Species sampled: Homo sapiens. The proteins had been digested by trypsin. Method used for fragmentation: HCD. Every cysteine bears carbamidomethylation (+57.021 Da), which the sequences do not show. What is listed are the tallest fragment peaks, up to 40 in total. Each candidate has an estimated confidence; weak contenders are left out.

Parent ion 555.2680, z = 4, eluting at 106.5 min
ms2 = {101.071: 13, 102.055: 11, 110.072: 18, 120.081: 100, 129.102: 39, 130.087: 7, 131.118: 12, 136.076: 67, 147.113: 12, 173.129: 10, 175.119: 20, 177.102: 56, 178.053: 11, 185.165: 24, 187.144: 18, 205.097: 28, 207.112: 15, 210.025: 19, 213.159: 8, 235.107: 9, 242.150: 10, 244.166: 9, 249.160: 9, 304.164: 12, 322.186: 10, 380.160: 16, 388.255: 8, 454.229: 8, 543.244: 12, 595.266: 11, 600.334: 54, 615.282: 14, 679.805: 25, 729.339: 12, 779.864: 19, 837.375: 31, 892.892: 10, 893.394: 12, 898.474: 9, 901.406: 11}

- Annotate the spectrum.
  175.119	y1 +R
543.244	y4 +HCA
615.282	y9^2+
679.805	y10^2+ +E
729.339	y11^2+ +V
779.864	y12^2+ +T
837.375	y13^2+ +D
901.406	y14^2+ +Q
205.097	b2 +GF
304.164	b3 +V
892.892	y14-17^2+
177.102	a2
185.165	int. VL-28
213.159	int. VL
242.150	int. LQ
101.071	imm. Q
102.055	imm. E
110.072	imm. H
120.081	imm. F
893.394	y14-17^2+ isotope

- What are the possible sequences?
  GFVLQDTVEQLRCEHCAR
Certainty: 0.99